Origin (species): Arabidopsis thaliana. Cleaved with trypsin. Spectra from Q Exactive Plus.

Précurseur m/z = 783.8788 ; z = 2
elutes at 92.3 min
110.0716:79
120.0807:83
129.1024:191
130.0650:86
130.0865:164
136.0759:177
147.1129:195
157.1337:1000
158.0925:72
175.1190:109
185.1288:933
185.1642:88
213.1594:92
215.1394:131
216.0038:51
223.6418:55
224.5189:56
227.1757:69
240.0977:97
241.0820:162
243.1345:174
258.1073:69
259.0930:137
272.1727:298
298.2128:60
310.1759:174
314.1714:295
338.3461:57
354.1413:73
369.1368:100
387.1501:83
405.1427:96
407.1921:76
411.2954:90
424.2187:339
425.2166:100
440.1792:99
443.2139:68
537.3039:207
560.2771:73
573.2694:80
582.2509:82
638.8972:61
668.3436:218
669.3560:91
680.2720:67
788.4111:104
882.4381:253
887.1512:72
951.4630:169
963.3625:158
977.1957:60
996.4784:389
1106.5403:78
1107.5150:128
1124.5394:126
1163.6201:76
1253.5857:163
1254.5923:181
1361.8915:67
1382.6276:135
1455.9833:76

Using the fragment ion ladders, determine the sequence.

Precursor at m/z 783.8788 and 2+, hence neutral mass 1565.743 Da.

Beginning at water plus a proton (19.018), read the y ions from the C-terminus:
y1 147.1129: +128.0951 = K
y2 310.1759: +163.0630 = Y
y3 424.2187: +114.0428 = N
y4 537.3039: +113.0852 = L/I
y5 668.3436: +131.0397 = M
y7 882.4381: +214.0945 = a gap that could be D + V
y8 996.4784: +114.0403 = N
y9 1124.5394: +128.0610 = Q
y10 1253.5857: +129.0463 = E
y11 1382.6276: +129.0419 = E
MH+ exceeds the last y ion by 184.12, corresponding to a gap that could be A + L/I

The b ions, taken from the N-terminus, build up from a proton (1.007):
b2 185.1288: +184.1215 = a gap that could be A + L/I
b3 314.1714: +129.0426 = E
b4 443.2139: +129.0425 = E

Result: [gap 184.1215]EEQN[gap 214.0945]MLNYK, incomplete where a mass is shown. Leu and Ile weigh the same, so both are written L.

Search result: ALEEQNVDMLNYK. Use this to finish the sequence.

184.1215 = AL (calculated 184.121)
214.0945 = VD (calculated 214.095)
Peptide mass: 1565.740 Da (calculated).

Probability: 99%
Peak assignments: 129.10 is y1-H2O | 130.09 is y1-NH3 | 136.08 is Y immonium | 147.11 is y1 | 157.13 is a2 | 185.13 is b2 | 215.14 is int. LE-CO | 240.10 is int. EQ-H2O | 241.08 is int. EE-H2O | 243.13 is int. LE | 258.11 is int. EQ | 259.09 is int. EE | 310.18 is y2 | 314.17 is b3 | 387.15 is int. EEQ | 407.19 is y3-NH3 | 424.22 is y3 | 443.21 is b4 | 537.30 is y4 | 668.34 is y5 | 882.44 is y7 | 996.48 is y8 | 1106.54 is y9-H2O | 1107.52 is y9-NH3 | 1124.54 is y9 | 1253.59 is y10 | 1254.59 is y10 M+1 | 1382.63 is y11